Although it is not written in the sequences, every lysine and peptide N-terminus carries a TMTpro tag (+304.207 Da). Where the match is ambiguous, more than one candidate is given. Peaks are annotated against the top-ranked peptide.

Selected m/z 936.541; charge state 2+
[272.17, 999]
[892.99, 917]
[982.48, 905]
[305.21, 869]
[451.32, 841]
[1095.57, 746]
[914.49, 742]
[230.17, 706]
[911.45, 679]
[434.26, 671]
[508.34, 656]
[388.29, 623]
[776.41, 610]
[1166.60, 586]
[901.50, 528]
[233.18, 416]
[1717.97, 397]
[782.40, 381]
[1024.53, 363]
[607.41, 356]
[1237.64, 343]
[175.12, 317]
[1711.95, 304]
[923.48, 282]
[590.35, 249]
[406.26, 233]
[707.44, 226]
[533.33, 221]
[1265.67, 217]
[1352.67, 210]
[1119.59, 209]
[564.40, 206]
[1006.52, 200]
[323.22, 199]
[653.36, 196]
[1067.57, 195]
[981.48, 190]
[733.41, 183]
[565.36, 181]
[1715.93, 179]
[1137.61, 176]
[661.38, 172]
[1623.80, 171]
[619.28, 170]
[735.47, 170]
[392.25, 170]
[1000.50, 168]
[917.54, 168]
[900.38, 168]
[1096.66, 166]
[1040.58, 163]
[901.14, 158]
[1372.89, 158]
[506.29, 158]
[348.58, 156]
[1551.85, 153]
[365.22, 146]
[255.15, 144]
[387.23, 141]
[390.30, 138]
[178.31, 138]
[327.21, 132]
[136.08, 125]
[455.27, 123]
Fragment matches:
- tag ion, 305.21
- a1, 406.26
- b1, 434.26
- y1, 451.32
- y2, 508.34
- b2, 533.33
- b3, 590.35
- y3, 607.41
- b4, 661.38
- y4, 735.47
- b5, 776.41
- b6, 923.48
- b7-18, 1006.52
- b7, 1024.53
- y7, 1096.66
- b8-18, 1119.59
- b8, 1137.61
- b9, 1265.67
Plausible peptides:
#1 EVGADFTIQVGK [0.99]
PTMs: only the fixed ones
Theoretical neutral mass: 1871.0650 Da
Intensity explained: 31%
Backbone bonds with an ion: 11 of 11
From protein: Sorbitol dehydrogenase (Sord, Q64442)
Location: 215-226
Precursor neutral mass: 1871.067 Da
Order not shown by the fragments: none

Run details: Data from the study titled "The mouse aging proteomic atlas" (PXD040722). The sample under study is from Mus musculus. Protein digestion was performed with trypsin. Data acquired on Orbitrap Fusion Lumos.